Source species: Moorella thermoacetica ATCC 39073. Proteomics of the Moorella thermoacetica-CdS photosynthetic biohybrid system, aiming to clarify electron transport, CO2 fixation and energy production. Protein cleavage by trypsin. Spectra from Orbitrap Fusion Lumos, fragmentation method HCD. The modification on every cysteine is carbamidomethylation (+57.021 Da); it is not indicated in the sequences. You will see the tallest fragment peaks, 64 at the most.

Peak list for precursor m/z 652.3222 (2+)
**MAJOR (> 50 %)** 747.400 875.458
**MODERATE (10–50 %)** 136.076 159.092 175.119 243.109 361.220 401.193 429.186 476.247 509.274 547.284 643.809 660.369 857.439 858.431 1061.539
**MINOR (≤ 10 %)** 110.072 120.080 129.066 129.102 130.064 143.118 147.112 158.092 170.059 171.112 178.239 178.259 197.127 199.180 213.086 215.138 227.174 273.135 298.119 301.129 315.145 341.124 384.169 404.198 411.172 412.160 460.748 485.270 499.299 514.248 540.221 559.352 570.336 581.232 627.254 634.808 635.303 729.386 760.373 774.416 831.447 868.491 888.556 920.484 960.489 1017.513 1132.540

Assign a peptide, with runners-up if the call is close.
1. AGNWQSLADSVR, probability 99%

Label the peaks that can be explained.
mz,ion
175.119,y1
361.220,y3
476.247,y4
547.284,y5
660.369,y6
747.400,y7
875.458,y8
1061.539,y9
129.066,b2
243.109,b3
429.186,b4
158.092,y1-17
729.386,y7-18
858.431,y8-17
412.160,b4-17
540.221,b5-17
627.254,b6-17
401.193,a4
643.809,p-17^2
273.135,int(NW-28)
301.129,int(NW)
315.145,int(WQ)
159.092,imm. W

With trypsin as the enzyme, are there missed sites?
None.

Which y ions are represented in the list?
y1, y3, y4, y5, y6, y7, y8 and y9.

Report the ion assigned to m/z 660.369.
The identity of the m/z 660.369 peak is y6: the last 6 residues (LADSVR), charge 1+.